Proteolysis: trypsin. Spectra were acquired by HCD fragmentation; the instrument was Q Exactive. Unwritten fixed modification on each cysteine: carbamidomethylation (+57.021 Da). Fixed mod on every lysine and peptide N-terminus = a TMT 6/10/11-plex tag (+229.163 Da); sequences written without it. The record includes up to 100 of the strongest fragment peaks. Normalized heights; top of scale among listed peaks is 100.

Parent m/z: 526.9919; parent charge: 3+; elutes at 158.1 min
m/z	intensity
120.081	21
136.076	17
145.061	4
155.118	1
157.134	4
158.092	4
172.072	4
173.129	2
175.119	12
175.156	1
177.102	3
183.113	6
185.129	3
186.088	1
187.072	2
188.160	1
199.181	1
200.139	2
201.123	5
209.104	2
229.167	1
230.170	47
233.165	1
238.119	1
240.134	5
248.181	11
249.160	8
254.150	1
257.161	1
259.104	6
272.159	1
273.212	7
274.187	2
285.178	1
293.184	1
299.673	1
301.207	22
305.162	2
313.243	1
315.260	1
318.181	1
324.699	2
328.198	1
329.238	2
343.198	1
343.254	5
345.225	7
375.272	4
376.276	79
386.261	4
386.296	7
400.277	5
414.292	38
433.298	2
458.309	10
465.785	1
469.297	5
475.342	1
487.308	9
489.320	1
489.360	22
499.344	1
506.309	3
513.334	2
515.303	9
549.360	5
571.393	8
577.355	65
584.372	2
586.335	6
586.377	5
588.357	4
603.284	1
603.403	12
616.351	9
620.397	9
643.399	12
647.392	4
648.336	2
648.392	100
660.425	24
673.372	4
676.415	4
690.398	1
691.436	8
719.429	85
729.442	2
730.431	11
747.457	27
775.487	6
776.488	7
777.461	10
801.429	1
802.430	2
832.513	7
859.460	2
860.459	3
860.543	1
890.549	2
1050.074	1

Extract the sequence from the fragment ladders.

The precursor ion at m/z 526.9919 carries charge 3+, so its neutral mass is 1577.954 Da.

The y series goes from the C-terminus, and its starting value is water plus a proton (19.018):
y1 376.276: +357.258 = K(+229.16)
y2 489.360: +113.084 = L/I
y3 603.403: +114.043 = N
y4 660.425: +57.022 = G
y5 747.457: +87.032 = S
y6 860.543: +113.086 = L/I
Interval from the last y ion to the full peptide (MH+): 718.42 = a gap, not read here

b ladder (N-terminus first), start = proton (1.007):
b1 301.207: +300.200 = A with the terminal +229.16
b2 414.292: +113.085 = L/I
b3 577.355: +163.063 = Y
b4 648.392: +71.037 = A
b5 719.429: +71.037 = A
b6 832.513: +113.084 = L/I

Match: AIYAALSGNLK, calculated mass 1577.955 Da. Telling L from I takes more than these masses.

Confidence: confident, 99%
Peak annotations:
- 136.076: imm(Y)
- 145.061: internal SG
- 157.134: internal AL-CO
- 172.072: internal GN
- 173.129: internal LS-CO
- 183.113: internal LS-H2O
- 185.129: internal AL
- 201.123: internal LS
- 230.170: whole tag
- 254.150: internal ALS-H2O
- 259.104: internal SGN
- 272.159: internal ALS
- 273.212: a1
- 301.207: b1
- 343.198: internal AALS
- 376.276: y1
- 386.296: a2
- 414.292: b2
- 489.360: y2
- 549.360: a3
- 577.355: b3
- 586.377: y3-NH3
- 603.403: y3
- 620.397: a4
- 643.399: y4-NH3
- 648.392: b4
- 660.425: y4
- 691.436: a5
- 719.429: b5
- 729.442: y5-H2O
- 730.431: y5-NH3
- 747.457: y5
- 832.513: b6
- 860.543: y6
Probably co-isolated: IGSEGQGFLIAVR (3+), giving y1 175.119, y2 274.187, y3 345.225, b2 400.277, y4 458.309, b3 487.308, y5 571.393, b4 616.351, b5 673.372, y7 775.487, b6 801.429